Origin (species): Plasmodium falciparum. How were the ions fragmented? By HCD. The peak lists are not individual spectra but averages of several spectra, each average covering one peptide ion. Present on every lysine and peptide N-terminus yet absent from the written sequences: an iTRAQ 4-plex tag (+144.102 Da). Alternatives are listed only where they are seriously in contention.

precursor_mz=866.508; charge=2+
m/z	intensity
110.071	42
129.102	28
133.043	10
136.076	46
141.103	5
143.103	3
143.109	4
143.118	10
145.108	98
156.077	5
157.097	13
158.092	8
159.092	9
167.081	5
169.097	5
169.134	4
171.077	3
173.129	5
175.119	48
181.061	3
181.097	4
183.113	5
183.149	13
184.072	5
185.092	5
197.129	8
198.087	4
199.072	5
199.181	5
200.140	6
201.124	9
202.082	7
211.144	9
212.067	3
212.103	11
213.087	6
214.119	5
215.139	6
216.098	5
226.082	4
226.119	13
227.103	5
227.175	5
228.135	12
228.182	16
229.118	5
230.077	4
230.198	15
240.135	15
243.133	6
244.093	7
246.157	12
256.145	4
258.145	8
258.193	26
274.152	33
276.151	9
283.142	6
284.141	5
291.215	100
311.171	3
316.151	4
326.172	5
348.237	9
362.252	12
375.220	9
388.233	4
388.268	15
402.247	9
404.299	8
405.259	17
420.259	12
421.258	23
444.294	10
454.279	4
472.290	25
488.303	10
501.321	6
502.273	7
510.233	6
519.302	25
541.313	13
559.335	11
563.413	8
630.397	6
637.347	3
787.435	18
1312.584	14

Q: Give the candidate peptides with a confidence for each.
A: EVVSLDLSIINNK - 0.99

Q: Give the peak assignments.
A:
- 145.108: intact tag
- 246.157: a(1)
- 274.152: b(1)
- 291.215: y(1)
- 316.151: int(SLD)
- 388.233: y(2)-NH3
- 405.259: y(2)
- 444.294: a(3)
- 454.279: b(3)-H2O
- 472.290: b(3)
- 502.273: y(3)-NH3
- 519.302: y(3)
- 541.313: b(4)-H2O
- 787.435: b(6)

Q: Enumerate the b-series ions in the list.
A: b1, b3 and b6.

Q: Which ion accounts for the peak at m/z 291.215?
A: The ion observed at m/z 291.215 is y(1). It represents the last residue (K), charge 1+.

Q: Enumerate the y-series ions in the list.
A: y1, y2 and y3.